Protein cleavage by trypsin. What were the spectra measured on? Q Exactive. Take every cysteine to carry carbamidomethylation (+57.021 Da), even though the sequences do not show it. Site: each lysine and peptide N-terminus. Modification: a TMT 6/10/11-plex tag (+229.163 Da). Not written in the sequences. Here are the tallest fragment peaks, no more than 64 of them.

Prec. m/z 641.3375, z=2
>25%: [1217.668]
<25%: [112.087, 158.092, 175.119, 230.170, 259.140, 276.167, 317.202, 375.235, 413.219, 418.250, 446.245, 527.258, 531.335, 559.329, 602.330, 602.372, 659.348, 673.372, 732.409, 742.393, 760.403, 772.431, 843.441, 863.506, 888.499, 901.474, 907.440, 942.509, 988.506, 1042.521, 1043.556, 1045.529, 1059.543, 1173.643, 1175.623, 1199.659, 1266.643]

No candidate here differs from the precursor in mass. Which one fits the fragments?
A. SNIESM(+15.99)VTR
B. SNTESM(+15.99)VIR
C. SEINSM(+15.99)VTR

Final answer: C, SEINSM(+15.99)VTR.

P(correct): 99%
Peak assignments: y1 +R at 175.119, y2 +T at 276.167, y3 +V at 375.235, b1 +S at 317.202, b2 +E at 446.245, b3 +I at 559.329, b4 +N at 673.372, b5 +S at 760.403, b6 +M(+15.99) at 907.440, y1-NH3 at 158.092, y2-NH3 at 259.140, y6-CH4SO at 659.348, y7-CH4SO at 772.431, y8-CH4SO at 901.474, b5-H2O at 742.393, b6-CH4SO at 843.441, b7-CH4SO at 942.509, b7-H2O at 988.506, b8-CH4SO at 1043.556, a2 at 418.250, a3 at 531.335, a5 at 732.409, Imm-R-NH3 at 112.087, cleaved tag at 230.170